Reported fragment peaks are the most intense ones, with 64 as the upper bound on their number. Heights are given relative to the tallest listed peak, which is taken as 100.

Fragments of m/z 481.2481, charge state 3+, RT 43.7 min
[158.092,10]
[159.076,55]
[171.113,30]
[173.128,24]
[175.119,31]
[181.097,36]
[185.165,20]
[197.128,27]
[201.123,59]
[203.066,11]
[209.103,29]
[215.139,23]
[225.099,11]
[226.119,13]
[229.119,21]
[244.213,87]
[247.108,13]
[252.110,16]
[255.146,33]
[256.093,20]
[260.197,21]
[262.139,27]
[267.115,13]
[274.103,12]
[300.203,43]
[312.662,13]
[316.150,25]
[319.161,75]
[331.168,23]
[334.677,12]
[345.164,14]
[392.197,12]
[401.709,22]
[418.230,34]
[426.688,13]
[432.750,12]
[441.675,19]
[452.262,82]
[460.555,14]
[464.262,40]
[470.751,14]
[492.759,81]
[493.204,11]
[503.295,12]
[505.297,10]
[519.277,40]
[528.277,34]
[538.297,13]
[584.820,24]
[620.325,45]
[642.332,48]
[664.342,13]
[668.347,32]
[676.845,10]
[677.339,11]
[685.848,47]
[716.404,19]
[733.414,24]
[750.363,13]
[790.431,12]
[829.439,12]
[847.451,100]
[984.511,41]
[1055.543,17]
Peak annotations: 159.076 b2, 173.128 internal TV-CO, 197.128 internal LT-H2O, 201.123 internal TV, 203.066 internal SD, 209.103 internal AH, 215.139 internal LT, 229.119 internal DL, 252.110 internal HN, 256.093 b3-H2O, 262.139 y2, 274.103 b3, 316.150 internal SDL, 319.161 y3, 418.230 y4, 492.759 y9++, 519.277 y5, 528.277 y10++, 584.820 y11++, 620.325 y6, 642.332 y12++, 676.845 y13-H2O++, 677.339 y13-NH3++, 685.848 y13++, 733.414 y7, 829.439 y8-H2O, 847.451 y8, 984.511 y9, 1055.543 y10
Proposed peptide: ASDLAHNLTTVGDK [99%]
Mass error: +1.1 ppm; Explained intensity: 56%; Protein: Calmodulin, putative (EHI_000130, C4MB98)

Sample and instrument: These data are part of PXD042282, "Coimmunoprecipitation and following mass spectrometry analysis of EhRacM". The sample was taken from Entamoeba histolytica HM-1:IMSS. Sample conditions: strain: HM-1:IMSS; material: trophozoites; genotype: HA-EhRacM overexpression; treatment: DSP crosslinking; medium: BIS medium; extract: anti-HA co-immunoprecipitation eluate. enzyme=trypsin. Tandem mass spectra were obtained on Orbitrap Fusion Lumos.